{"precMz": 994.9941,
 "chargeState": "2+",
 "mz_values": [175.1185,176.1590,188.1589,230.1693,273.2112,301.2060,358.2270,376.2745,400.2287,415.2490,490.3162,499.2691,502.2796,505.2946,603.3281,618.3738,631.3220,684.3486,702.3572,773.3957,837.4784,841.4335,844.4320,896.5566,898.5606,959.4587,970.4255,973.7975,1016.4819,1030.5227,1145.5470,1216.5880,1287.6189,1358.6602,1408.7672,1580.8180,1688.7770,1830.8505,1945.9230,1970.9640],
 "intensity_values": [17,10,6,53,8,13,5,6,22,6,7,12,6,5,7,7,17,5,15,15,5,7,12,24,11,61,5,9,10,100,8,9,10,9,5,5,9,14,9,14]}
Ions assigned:
y1 +R: 175.1185
y10: 1030.5227
y11 +D: 1145.5470
y12 +A: 1216.5880
y14 +AA: 1358.6602
y18: 1688.7770
b1 +(tmt)-A: 301.2060
b2 +G: 358.2270
b3 +G: 415.2490
b4 +S: 502.2796
b5 +E: 631.3220
b6 +A: 702.3572
b7 +A: 773.3957
b8 +A: 844.4320
b9 +D: 959.4587
b10 +G: 1016.4819
b6-H2O: 684.3486
a1: 273.2112
a5: 603.3281
intact tag: 230.1693
Call: (tmt)-AGGSEAAADGPSSLQQSAR - firm
Chemical formula: C77[13C]4H134N25[15N]O32 | Calculated monoisotopic mass: 1987.9762 Da | Cleavages seen: 11 of 18 | Source protein: non-specific serine/threonine protein kinase (NEMVEDRAFT_v1g199941, A7RP15) | Observed mass: 1987.974 Da

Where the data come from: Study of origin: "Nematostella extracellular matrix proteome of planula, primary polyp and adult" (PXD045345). Organism(s): Nematostella vectensis. The sample: material: decellularized mesoglea (extracellular matrix). The peptides come from proteins digested with trypsin. The peptides were measured on Q Exactive.